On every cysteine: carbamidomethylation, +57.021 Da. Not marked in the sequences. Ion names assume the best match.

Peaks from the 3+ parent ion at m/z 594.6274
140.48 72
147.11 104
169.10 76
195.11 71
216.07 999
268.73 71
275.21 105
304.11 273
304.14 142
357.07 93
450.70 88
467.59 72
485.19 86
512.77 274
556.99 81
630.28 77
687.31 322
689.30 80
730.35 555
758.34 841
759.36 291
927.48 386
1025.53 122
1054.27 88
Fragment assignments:
  758.34 b8
  730.35 a8
  927.48 y8
  687.31 b7
  512.77 y9²⁺
  275.21 y2
  147.11 y1
  485.19 internal-PEEE
  630.28 b6
Candidates:
1) REAGSEGAPPAPEEEKK (0.90)
Mods: none | Elemental formula: C74H120N22O29 | Calculated monoisotopic mass: 1780.8592 Da | Error: +0.7 ppm | Explained intensity: 51% | Bond coverage: 6 of 16 | From protein: Hypoxia up-regulated protein 1 (HYOU1, A0A3Q1MJM1) | Location: 717-733 | Precursor neutral mass: 1780.860 Da

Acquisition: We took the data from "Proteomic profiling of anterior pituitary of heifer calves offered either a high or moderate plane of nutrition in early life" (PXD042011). Origin (species): Bos taurus. Experimental condition: material: anterior pituitary; time: 21 weeks of age. The peptides result from digestion with trypsin. These are HCD spectra acquired on Q Exactive HF.